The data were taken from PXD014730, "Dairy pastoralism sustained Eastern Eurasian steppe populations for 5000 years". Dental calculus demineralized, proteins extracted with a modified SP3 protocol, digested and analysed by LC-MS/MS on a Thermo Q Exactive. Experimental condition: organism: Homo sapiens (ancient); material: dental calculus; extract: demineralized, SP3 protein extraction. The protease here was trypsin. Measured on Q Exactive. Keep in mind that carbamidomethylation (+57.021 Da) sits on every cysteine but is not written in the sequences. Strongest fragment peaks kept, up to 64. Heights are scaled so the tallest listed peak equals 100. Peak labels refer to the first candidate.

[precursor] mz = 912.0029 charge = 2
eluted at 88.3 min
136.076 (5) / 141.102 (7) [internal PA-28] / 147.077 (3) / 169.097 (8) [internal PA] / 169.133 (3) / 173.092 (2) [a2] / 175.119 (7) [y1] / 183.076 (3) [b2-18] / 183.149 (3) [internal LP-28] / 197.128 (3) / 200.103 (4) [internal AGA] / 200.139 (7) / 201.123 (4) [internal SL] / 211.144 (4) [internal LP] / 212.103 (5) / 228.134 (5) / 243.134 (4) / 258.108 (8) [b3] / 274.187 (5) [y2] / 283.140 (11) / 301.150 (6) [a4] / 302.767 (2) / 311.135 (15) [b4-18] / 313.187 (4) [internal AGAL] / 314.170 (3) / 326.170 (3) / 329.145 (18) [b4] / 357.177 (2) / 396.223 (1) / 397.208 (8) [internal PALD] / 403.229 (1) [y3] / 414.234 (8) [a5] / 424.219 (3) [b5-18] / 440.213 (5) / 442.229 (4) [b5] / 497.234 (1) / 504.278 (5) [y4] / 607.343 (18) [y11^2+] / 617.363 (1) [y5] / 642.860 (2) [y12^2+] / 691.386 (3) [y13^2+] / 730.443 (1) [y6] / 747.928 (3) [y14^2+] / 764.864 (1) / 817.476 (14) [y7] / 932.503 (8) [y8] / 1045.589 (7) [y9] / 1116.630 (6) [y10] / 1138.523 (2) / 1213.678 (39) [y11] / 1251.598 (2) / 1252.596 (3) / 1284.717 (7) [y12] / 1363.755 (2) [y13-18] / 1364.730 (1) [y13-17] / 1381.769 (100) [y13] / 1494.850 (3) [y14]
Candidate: EAGALPAPALDSLITQ[Deamidated]VR (99%)
Modified residues: deamidation on Q16
Mass error: +4.2 ppm
Explained intensity: 83%
Backbone bonds with an ion: 15 of 17
Neutral mass: 1821.991 Da